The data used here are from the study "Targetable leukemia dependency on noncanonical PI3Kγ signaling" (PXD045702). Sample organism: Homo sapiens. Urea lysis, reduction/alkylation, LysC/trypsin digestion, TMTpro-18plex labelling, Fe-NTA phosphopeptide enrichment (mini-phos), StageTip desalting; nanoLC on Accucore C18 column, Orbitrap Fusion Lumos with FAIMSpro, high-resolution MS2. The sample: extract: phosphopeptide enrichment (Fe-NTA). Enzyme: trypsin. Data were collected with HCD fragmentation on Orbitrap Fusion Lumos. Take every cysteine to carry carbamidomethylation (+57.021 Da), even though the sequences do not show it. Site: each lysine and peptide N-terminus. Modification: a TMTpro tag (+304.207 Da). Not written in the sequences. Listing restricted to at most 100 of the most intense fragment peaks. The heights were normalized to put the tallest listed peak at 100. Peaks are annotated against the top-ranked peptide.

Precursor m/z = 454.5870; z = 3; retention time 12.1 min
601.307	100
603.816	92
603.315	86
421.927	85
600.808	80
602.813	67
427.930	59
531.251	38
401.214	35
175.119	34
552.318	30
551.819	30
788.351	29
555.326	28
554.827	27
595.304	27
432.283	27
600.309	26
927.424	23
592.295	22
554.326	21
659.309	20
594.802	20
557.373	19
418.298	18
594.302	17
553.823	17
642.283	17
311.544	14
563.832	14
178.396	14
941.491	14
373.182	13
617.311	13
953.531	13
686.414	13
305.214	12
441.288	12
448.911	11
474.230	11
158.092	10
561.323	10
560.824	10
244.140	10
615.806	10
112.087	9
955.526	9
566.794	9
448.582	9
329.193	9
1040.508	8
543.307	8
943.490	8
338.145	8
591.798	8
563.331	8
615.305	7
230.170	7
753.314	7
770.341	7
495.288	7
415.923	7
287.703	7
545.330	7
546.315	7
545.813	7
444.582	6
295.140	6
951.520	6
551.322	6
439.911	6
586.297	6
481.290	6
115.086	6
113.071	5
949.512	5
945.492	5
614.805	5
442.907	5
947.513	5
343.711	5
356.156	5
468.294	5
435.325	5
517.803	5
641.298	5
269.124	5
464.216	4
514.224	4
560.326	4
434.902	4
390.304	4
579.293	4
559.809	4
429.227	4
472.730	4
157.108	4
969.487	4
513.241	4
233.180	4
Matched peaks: 175.119: y1 | 244.140: y2 | 373.182: y3 | 474.230: y4 | 531.251: y5 | 659.309: y6 | 788.351: y7 | 472.730: y8^2 | 418.298: b1 | 287.703: b2^2 | 495.288: b6^2 | 559.809: b7^2 | 157.108: y1-H2O | 158.092: y1-NH3 | 356.156: y3-NH3 | 513.241: y5-H2O | 514.224: y5-NH3 | 641.298: y6-H2O | 642.283: y6-NH3 | 770.341: y7-H2O | 927.424: y8-NH3 | 464.216: y8-NH3^2 | 557.373: b2-NH3 | 686.414: b3-NH3 | 343.711: b3-NH3^2 | 390.304: a1 | 448.582: precursor-H2O^3 | 448.911: precursor-NH3^3 | 112.087: immonium R-NH3 | 305.214: tag ion
Call: LREQGTES[Dehydrated]R
Assignment confidence: highly likely
Modified residues: dehydration on S8; Elemental formula: C50[13C]7H97N17[15N]2O19; Monoisotopic mass: 1360.7384 Da; Intensity explained: 22%; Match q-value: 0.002; Stretches of unproven order: none